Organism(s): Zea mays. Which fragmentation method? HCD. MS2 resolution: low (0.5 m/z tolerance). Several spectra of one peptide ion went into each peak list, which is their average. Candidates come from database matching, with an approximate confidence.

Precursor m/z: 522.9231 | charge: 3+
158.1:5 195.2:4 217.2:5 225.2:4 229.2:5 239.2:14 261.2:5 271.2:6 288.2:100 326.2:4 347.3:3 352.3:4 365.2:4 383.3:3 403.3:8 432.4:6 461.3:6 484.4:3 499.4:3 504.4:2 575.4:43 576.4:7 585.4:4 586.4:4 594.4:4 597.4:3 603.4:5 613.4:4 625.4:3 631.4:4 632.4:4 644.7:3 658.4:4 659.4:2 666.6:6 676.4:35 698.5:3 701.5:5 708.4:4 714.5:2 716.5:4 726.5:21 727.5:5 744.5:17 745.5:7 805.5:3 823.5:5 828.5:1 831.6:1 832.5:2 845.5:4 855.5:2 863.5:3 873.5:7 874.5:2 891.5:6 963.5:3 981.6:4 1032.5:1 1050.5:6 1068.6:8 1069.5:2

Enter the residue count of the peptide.
The peptide is 14 residues long.

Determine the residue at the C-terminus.
R, that is, arginine.

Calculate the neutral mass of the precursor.
Taking the proton mass 1.00728 off the m/z and then multiplying by 3 gives 1565.747 Da.

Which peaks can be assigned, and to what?
288.2 y2 | 403.3 y3 | 575.4 y5 | 676.4 y6 | 823.5 y7 | 981.6 y9 | 1068.6 y10 | 603.4 y11++ | 261.2 b2 | 499.4 b4 | 586.4 b5 | 744.5 b7 | 891.5 b8 | 271.2 y2-NH3 | 658.4 y6-H2O | 805.5 y7-H2O | 963.5 y9-H2O | 1050.5 y10-H2O | 625.4 b6-H2O | 726.5 b7-H2O | 873.5 b8-H2O | 576.4 y5 13C | 727.5 b7-H2O 13C | 745.5 b7 13C | 874.5 b8-H2O 13C | 1069.5 y10 13C

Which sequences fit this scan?
1. FLTHSGTFTDGDLR	firm

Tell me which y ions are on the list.
y2, y3, y5, y6, y7, y9, y10 and y11.

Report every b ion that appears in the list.
b2, b4, b5, b7 and b8.

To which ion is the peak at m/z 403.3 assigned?
For m/z 403.3, the assignment is y3: the last 3 residues (DLR), charge 1+.

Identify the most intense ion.
m/z 288.2 is y2: the last 2 residues (LR), charge 1+.